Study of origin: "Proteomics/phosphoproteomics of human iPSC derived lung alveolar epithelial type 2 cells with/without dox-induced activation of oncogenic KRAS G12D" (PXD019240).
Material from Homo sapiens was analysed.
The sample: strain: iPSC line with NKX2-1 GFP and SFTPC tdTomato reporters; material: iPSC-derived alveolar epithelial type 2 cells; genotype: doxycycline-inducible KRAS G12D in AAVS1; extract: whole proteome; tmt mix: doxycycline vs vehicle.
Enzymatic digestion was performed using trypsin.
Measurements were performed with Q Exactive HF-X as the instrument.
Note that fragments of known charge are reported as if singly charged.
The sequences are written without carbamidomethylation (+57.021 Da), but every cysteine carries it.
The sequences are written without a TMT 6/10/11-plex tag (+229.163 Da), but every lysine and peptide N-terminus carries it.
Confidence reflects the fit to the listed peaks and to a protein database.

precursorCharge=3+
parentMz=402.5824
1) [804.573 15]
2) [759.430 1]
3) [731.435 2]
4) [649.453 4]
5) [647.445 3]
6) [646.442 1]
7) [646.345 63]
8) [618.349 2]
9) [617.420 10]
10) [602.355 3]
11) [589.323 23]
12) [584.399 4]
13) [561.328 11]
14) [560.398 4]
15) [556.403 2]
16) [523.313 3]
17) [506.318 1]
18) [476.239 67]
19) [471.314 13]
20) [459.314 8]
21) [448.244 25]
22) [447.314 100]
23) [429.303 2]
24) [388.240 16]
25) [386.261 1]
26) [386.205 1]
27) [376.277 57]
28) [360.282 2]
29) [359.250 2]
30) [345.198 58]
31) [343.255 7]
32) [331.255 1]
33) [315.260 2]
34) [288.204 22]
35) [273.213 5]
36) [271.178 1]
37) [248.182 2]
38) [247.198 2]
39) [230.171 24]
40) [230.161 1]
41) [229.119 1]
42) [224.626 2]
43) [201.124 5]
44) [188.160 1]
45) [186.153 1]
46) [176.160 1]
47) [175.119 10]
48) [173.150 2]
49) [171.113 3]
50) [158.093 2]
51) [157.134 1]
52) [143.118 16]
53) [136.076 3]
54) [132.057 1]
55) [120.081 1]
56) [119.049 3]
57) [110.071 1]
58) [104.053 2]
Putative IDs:
#1 DMIGIAK	0.99
Mods: only the fixed ones
Formula: C48[13C]8H98N10[15N]2O14S
Error: -0.1 ppm
Explained intensity: 75%
Cleavages seen: 6 of 6
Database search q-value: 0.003
From protein: ATP-dependent RNA helicase DDX42 (DDX42, Q86XP3)
Residues: 292-298
Taxon: Homo sapiens
Observed mass: 1204.725 Da
Marked peaks:
376.277	y1
447.314	y2
560.398	y3
617.420	y4
345.198	b1
476.239	b2
589.323	b3
646.345	b4
759.430	b5
359.250	y1-NH3
429.303	y2-H2O
448.244	a2
561.328	a3
618.349	a4
731.435	a5
143.118	internal IG-CO
171.113	internal IG
104.053	immonium M
230.171	intact tag